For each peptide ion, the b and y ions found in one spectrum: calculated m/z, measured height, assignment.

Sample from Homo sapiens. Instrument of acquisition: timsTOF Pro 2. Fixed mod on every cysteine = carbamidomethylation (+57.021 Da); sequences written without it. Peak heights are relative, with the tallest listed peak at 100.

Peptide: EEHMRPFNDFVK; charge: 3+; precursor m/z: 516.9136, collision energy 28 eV
(259.092 48) <b2+>
(393.250 64) <y3+>
(396.151 44) <b3+>
(464.211 86) <b7++>
(508.277 9) <y4+>
(511.775 34) <y8++>
(577.295 43) <y9++>
(578.746 92) <b9++>
(645.824 100) <y10++>
(652.280 22) <b10++>
(683.293 10) <b5+>
(710.346 48) <y11++>
(769.388 30) <y6+>
(866.441 42) <y7+>
(1303.552 20) <b10+>

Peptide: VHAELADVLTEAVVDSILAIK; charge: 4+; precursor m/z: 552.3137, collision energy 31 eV
(437.214 70) <b4+>
(444.318 72) <y4+>
(550.298 16) <b5+>
(589.806 50) <b11++>
(621.336 75) <b6+>
(625.325 100) <b12++>
(644.434 34) <y6+>
(736.362 16) <b7+>
(759.461 80) <y7+>
(835.431 19) <b8+>
(858.529 77) <y8+>
(957.598 20) <y9+>

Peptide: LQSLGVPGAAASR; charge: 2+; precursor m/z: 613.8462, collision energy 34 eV
(242.150 7) <b2+>
(262.151 7) <y2+>
(329.182 19) <b3+>
(333.188 14) <y3+>
(404.225 7) <y4+>
(442.266 10) <b4+>
(475.262 11) <y5+>
(499.287 15) <b5+>
(532.284 12) <y6+>
(598.356 15) <b6+>
(629.337 100) <y7+>
(728.405 10) <y8+>
(785.426 21) <y9+>
(898.510 11) <y10+>
(985.543 25) <y11+>
(1113.601 3) <y12+>

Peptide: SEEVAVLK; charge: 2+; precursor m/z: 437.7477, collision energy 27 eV
(217.082 11) <b2+>
(260.197 77) <y2+>
(346.124 60) <b3+>
(359.265 34) <y3+>
(430.302 88) <y4+>
(516.230 43) <b5+>
(529.371 100) <y5+>
(658.413 49) <y6+>
(787.456 45) <y7+>

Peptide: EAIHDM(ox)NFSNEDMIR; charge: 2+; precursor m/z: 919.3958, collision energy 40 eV
(419.243 33) <y3+>
(451.230 71) <b4+>
(566.257 100) <b5+>
(663.313 59) <y5+>
(713.292 49) <b6+>
(864.388 31) <y7+>
(1175.479 28) <b10+>
(1387.562 13) <y11+>

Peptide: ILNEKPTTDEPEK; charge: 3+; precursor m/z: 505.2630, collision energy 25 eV
(227.175 33) <b2+>
(276.155 11) <y2+>
(341.218 18) <b3+>
(373.208 4) <y3+>
(410.190 26) <y7++>
(458.717 25) <y8++>
(502.251 13) <y4+>
(522.764 20) <y9++>
(587.285 26) <y10++>
(598.356 20) <b5+>
(617.278 15) <y5+>
(644.307 100) <y11++>
(700.849 45) <y12++>
(718.325 22) <y6+>
(796.456 10) <b7+>
(819.373 4) <y7+>
(916.426 9) <y8+>

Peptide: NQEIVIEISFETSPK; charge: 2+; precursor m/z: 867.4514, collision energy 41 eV
(243.109 25) <b2+>
(331.198 8) <y3+>
(372.151 100) <b3+>
(432.245 18) <y4+>
(485.235 25) <b4+>
(561.288 8) <y5+>
(584.304 51) <b5+>
(697.388 10) <b6+>
(708.356 3) <y6+>
(795.388 20) <y7+>
(826.430 16) <b7+>
(908.472 20) <y8+>
(939.515 8) <b8+>
(1037.515 20) <y9+>
(1150.599 14) <y10+>
(1249.667 8) <y11+>
(1362.751 3) <y12+>

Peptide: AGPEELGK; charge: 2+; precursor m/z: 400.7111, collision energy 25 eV
(204.134 68) <y2+>
(317.218 42) <y3+>
(355.161 23) <b4+>
(446.261 40) <y4+>
(575.304 100) <y5+>
(597.288 23) <b6+>
(672.356 32) <y6+>
(729.378 92) <y7+>

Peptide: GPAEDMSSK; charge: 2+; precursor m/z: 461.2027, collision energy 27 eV
(234.145 14) <y2+>
(321.177 20) <y3+>
(452.217 39) <y4+>
(470.188 14) <b5+>
(567.244 30) <y5+>
(601.229 26) <b6+>
(696.287 30) <y6+>
(767.324 100) <y7+>
(775.293 6) <b8+>